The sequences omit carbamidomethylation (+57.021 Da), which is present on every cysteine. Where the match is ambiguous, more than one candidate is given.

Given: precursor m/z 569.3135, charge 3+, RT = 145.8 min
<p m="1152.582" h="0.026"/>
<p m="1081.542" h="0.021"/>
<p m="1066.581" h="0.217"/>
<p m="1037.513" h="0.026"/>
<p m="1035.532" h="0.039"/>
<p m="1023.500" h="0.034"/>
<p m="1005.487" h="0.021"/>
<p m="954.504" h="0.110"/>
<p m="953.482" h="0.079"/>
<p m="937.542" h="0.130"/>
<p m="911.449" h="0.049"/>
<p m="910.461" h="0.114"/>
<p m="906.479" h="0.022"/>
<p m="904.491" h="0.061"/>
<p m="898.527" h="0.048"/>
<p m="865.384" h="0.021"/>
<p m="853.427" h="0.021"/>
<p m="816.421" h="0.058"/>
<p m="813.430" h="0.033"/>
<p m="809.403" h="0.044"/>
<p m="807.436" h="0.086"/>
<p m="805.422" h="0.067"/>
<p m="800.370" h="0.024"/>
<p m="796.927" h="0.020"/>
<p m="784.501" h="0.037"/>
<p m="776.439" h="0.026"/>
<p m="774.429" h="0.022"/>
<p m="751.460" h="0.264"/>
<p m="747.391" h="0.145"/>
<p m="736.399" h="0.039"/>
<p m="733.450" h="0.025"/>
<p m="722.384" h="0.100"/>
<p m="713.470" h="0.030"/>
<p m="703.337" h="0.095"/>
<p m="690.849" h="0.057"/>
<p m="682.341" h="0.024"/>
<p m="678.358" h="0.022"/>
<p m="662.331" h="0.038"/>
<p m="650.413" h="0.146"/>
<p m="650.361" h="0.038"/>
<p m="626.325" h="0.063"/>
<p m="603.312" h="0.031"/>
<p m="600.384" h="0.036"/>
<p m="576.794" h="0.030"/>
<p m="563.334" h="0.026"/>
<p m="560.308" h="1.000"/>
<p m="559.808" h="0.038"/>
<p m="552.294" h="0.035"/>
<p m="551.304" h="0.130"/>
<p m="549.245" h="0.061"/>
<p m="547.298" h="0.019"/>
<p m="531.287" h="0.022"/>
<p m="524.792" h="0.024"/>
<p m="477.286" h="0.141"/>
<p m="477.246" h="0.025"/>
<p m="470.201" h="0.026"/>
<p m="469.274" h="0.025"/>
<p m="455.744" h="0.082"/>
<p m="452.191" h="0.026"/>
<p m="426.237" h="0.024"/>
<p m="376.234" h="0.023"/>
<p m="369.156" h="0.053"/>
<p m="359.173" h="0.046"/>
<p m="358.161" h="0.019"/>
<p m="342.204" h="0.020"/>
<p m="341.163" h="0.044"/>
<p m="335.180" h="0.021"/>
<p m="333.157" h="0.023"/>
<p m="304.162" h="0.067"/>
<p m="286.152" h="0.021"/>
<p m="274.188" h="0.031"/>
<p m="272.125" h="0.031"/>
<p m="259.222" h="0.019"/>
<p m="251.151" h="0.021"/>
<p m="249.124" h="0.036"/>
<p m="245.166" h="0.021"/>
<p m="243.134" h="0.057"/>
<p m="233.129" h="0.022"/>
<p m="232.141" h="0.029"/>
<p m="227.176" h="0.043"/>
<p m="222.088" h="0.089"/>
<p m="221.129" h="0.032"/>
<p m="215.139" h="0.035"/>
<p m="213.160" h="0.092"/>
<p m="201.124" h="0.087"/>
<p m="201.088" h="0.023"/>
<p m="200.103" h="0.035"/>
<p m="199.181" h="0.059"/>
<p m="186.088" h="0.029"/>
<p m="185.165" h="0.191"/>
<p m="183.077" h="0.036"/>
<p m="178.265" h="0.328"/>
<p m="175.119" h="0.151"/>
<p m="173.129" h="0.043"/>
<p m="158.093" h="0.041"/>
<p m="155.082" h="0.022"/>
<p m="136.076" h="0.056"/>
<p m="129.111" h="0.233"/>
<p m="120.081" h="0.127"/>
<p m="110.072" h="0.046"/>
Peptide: LVLEVAQHLGENEVR
Assignment confidence: 99%
Mods: none | Elemental formula: C74H124N22O24 | Mass error: +1.6 ppm | Intensity explained: 18% | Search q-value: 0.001 | Protein match: ATP synthase subunit beta (atpD, Q2K3H0) | Location: 44-58 | Neutral mass: 1704.919 Da | Order taken from the database: G10-E13
Assigned peaks:
m/z 110.072: H immonium
m/z 158.093: y1-NH3
m/z 175.119: y1
m/z 185.165: a2
m/z 213.160: b2
m/z 274.188: y2
m/z 477.246: y8++
m/z 576.794: y10++
m/z 626.325: y11++
m/z 682.341: y12-NH3++
m/z 690.849: y12++
m/z 703.337: y6
m/z 747.391: y13++
m/z 796.927: y14++
m/z 816.421: y7
m/z 953.482: y8
m/z 1081.542: y9
m/z 1152.582: y10
Another precursor seems to contribute: NAFADLLGYR (2+, m/z 570.30): b2 186.088, b3 333.157, y6 736.399, y7 807.436, y8 954.504

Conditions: Sample from Rhizobium etli CFN 42. Sample conditions: strain: CFN42; material: free-living cells; setting: free-living culture; time: 6 h growth; medium: minimal medium with ammonium chloride and succinate. Digestion enzyme: trypsin. MS/MS on LTQ, fragmentation by HCD.